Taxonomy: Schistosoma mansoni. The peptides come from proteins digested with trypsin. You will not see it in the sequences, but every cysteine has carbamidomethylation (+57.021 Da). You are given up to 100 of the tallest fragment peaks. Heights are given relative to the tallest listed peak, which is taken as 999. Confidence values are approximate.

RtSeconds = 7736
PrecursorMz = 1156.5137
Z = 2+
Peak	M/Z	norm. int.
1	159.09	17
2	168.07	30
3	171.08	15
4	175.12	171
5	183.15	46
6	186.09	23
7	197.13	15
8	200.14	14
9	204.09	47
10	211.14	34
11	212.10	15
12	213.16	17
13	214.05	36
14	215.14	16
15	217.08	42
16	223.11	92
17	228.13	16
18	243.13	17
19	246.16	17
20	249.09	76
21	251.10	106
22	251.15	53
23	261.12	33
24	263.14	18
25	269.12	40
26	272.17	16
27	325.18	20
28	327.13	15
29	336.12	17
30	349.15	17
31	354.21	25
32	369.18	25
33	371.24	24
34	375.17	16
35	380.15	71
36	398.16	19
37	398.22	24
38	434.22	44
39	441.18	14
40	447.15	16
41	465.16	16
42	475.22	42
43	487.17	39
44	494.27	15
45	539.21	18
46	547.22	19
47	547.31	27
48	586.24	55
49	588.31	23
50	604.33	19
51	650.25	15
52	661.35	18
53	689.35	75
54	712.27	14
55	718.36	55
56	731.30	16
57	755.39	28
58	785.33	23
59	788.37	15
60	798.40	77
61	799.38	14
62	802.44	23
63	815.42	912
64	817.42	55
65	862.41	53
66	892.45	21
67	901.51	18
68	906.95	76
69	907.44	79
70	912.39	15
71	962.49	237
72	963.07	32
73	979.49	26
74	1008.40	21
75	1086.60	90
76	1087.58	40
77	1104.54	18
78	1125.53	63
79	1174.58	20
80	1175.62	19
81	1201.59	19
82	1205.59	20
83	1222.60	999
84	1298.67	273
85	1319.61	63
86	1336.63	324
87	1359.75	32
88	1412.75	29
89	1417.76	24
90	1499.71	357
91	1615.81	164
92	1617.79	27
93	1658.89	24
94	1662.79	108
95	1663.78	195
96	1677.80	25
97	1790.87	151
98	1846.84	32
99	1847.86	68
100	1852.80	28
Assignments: 175.12 y1; 246.16 y2; 434.22 y4; 547.31 y5; 604.33 y6; 661.35 y7; 718.36 y8; 815.42 y9; 962.49 y10; 1125.53 y11; 1222.60 y12; 1336.63 y13; 1499.71 y14; 1662.79 y15; 1847.86 y17; 249.09 b2; 336.12 b3; 465.16 b4; 650.25 b6; 798.40 y9-NH3; 1205.59 y12-NH3; 1319.61 y13-NH3; 447.15 b4-H2O; 186.09 internal GQ; 212.10 internal NP; 217.08 internal SE; 228.13 internal GGI; 261.12 internal PY; 269.12 internal PGGG; 327.13 internal YY; 349.15 internal GQY; 375.17 internal YNP; 441.18 internal YYN; 1663.78 y15 13C
Rank 1: TM[+15.9949]SEGQYYNPYFPGGGIGMAR
How sure: near certain
Calculated mass: 2311.0038 Da | Intensity explained: 61% | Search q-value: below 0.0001 | Order not shown by the fragments: T1-M2, G5-Q6, G18-M19